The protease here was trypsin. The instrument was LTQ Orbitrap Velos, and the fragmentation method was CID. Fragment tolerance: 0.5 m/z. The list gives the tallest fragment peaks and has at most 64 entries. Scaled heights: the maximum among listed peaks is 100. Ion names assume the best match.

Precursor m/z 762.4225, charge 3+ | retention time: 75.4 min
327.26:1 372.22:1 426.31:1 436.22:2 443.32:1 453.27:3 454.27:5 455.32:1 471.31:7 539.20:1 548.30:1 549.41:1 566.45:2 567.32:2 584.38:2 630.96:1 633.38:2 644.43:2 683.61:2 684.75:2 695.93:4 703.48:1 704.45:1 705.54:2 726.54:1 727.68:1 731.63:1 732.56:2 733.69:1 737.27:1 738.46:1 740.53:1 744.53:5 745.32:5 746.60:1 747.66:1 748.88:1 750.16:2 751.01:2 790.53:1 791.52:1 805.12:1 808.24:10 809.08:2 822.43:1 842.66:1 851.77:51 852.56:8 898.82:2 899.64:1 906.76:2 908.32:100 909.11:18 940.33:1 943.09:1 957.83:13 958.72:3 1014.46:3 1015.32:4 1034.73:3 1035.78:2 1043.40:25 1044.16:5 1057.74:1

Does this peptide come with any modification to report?
No, none.

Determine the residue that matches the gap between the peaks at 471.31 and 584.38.
The separation is 113.07, consistent with leucine or isoleucine (L/I) at residue mass 113.08.

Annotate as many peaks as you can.
808.24: y14²⁺; 851.77: y15²⁺; 908.32: y16²⁺; 957.83: y17²⁺; 1014.46: y18²⁺; 1043.40: y19²⁺; 471.31: b5; 584.38: b6; 453.27: b5-H2O; 567.32: b6-NH3

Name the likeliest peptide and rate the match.
SLGNVISPQEIIKDFGADILR
Reliability: 0.99